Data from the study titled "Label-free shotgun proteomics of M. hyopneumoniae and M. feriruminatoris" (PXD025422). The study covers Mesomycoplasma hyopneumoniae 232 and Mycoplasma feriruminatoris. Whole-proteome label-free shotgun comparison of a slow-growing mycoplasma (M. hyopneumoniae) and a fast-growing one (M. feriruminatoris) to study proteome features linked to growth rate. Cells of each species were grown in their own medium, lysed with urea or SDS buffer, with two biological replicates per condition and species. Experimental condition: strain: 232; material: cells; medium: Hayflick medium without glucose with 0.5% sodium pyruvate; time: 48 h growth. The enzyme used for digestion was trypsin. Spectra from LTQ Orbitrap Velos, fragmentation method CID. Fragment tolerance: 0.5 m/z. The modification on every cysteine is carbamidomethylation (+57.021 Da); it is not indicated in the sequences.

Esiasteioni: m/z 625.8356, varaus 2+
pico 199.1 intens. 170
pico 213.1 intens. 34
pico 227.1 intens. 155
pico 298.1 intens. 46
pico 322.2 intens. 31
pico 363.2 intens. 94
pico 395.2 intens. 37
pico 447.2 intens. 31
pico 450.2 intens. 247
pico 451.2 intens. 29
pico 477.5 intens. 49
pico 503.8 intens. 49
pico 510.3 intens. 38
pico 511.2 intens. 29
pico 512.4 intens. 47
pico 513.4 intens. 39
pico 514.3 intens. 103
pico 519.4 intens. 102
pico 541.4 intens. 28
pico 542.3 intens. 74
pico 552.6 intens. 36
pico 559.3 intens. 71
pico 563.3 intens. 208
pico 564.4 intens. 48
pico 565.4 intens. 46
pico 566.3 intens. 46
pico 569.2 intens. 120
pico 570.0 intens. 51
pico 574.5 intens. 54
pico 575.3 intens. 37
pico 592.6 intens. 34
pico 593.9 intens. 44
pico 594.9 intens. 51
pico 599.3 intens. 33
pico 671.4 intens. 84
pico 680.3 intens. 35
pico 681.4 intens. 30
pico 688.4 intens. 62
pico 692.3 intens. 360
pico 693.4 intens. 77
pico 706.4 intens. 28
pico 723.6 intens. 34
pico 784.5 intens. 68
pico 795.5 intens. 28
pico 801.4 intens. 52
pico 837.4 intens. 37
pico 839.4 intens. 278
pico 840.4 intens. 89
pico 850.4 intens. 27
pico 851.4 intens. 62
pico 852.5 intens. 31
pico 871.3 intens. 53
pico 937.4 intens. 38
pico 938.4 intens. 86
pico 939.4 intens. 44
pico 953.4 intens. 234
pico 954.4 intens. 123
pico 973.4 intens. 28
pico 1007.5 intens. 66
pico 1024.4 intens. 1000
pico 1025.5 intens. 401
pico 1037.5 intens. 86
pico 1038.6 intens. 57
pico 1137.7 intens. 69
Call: LLANFEISSEK
Reliability: 0.99
Other contenders: n/a
Elemental formula: C56H91N13O19
Theoretical neutral mass: 1249.6554 Da
Mass error: +1.0 ppm
Taxon: Mesomycoplasma hyopneumoniae
Stretches of unproven order: S9-K11
Fragment matches: 199.1 (a2), 227.1 (b2), 298.1 (b3), 363.2 (y3), 395.2 (b4-NH3), 450.2 (y4), 451.2 (y4 M+1), 542.3 (b5-NH3), 559.3 (b5), 563.3 (y5), 564.4 (y5 M+1), 569.2 (y10++), 671.4 (b6-NH3), 688.4 (b6), 692.3 (y6), 693.4 (y6 M+1), 784.5 (b7-NH3), 801.4 (b7), 839.4 (y7), 840.4 (y7 M+1), 871.3 (b8-NH3), 953.4 (y8), 954.4 (y8 M+1), 1007.5 (y9-NH3), 1024.4 (y9), 1025.5 (y9 M+1), 1137.7 (y10)